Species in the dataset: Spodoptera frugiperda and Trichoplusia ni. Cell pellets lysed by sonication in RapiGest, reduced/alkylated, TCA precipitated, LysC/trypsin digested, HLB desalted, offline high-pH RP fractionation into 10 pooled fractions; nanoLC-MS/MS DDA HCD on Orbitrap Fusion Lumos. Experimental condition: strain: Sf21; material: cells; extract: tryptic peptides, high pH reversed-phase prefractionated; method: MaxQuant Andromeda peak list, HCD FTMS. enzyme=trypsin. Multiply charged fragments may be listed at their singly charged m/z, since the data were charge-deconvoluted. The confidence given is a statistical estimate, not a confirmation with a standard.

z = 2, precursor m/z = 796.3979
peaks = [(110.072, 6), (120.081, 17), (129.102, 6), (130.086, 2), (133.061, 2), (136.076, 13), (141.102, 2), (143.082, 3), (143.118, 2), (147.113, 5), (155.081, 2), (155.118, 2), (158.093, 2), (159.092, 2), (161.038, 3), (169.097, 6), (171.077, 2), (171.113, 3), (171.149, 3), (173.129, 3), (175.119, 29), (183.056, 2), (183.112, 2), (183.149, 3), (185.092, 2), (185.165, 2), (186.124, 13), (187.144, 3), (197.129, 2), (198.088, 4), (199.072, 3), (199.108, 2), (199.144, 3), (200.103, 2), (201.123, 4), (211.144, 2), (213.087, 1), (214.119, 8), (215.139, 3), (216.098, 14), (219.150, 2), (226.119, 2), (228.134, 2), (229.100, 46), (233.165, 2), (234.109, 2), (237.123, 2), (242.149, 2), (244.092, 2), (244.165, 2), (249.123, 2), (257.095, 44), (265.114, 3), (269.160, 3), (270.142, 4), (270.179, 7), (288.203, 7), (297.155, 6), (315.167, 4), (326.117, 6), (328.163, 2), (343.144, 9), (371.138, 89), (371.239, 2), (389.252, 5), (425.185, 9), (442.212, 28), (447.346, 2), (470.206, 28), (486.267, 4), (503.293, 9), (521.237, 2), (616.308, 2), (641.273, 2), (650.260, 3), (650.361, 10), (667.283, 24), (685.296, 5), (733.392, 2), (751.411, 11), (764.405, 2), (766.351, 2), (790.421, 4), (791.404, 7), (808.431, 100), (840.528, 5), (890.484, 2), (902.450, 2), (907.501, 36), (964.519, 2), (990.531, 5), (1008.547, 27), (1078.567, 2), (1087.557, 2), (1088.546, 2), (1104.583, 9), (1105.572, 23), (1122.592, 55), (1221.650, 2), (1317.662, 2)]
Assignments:
y7: 808.431
b3: 371.138
y10: 1122.592
a2: 229.100
b2: 257.095
y8: 907.501
y1: 175.119
a4: 442.212
b4: 470.206
y9: 1008.547
b6-H2O: 667.283
y10-NH3: 1105.572
Imm-F: 120.081
int NT: 216.098
int NV-CO: 186.124
y6: 751.411
y5: 650.361
y10-H2O: 1104.583
a3: 343.144
y4: 503.293
int NV: 214.119
y7-NH3: 791.404
y2: 288.203
int VNT-H2O: 297.155
y3: 389.252
b6: 685.296
y9-H2O: 990.531
y7-H2O: 790.421
int NT-H2O: 198.088
y4-NH3: 486.267
int VNT: 315.167
int TV: 201.123
int TI: 215.139
int TV-CO: 173.129
int TI-CO: 187.144
int TV-H2O: 183.112
y1-NH3: 158.093
y6-H2O: 733.392
int NVN: 328.163
b7-H2O: 766.351
int IN: 228.134
int TI-H2O: 197.129
y3-H2O: 371.239
int TF: 249.123
y11: 1221.650
Peptide candidates: {"C[Pyro-carbamidomethyl]INVNTVGTFNTIR": "75%"}
Precursor neutral mass: 1590.781 Da